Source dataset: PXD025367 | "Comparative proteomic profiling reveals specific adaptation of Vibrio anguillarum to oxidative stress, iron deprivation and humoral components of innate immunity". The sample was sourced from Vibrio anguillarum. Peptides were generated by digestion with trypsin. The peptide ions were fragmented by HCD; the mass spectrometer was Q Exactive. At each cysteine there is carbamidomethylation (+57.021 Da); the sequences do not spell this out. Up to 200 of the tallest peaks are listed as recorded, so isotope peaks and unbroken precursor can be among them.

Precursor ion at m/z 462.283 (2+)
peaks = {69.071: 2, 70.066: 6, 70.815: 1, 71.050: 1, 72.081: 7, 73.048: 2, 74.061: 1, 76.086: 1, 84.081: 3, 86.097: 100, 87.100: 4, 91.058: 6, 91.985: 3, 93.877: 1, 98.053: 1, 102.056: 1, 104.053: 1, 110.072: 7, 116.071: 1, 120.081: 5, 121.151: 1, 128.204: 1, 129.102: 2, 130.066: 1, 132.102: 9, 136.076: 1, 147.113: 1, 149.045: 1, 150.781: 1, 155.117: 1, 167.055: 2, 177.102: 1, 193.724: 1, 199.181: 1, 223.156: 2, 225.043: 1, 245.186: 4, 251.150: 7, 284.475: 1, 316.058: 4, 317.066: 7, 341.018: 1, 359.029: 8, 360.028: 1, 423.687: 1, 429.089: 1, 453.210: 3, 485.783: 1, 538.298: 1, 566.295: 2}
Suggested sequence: HLSDIILL
P(correct): 99%
Next best: -
Modifications: none; Monoisotopic mass: 922.5488 Da; Measured neutral mass: 922.551 Da; Order not shown by the fragments: H1-L2, S3-D4
Ions assigned: 86.097 (immonium L/I); 132.102 (y1); 110.072 (immonium H); 251.150 (b2); 245.186 (y2); 87.100 (immonium L/I 13C); 453.210 (b4); 566.295 (b5); 223.156 (a2); 538.298 (a5)